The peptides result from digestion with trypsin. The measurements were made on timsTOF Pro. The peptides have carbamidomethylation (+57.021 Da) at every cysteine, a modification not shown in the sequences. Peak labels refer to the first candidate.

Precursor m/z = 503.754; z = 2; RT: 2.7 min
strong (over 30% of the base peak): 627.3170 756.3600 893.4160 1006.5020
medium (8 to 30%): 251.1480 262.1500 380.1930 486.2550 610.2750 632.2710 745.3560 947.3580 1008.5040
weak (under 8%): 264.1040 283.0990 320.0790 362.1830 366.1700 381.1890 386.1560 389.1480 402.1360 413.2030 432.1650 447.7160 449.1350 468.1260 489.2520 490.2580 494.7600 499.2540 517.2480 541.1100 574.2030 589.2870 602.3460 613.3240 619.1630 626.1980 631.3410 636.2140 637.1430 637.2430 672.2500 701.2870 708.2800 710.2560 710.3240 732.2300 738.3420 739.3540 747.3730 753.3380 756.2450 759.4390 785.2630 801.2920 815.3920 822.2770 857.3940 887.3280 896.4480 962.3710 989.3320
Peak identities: 251.1480 [b2] | 262.1500 [y2] | 362.1830 [b3-H2O] | 380.1930 [b3] | 489.2520 [a4] | 490.2580 [y4] | 517.2480 [b4] | 627.3170 [y5] | 738.3420 [y6-H2O] | 745.3560 [b6] | 756.3600 [y6] | 893.4160 [y7] | 1006.5020 [precursor]
Possible peptides:
1. LHEHIDSR - very strong, 99%
Elemental formula: C42H67N15O14 | Theoretical neutral mass: 1005.4992 Da | Bond coverage: 5 of 7 | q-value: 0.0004 | Observed mass: 1005.493 Da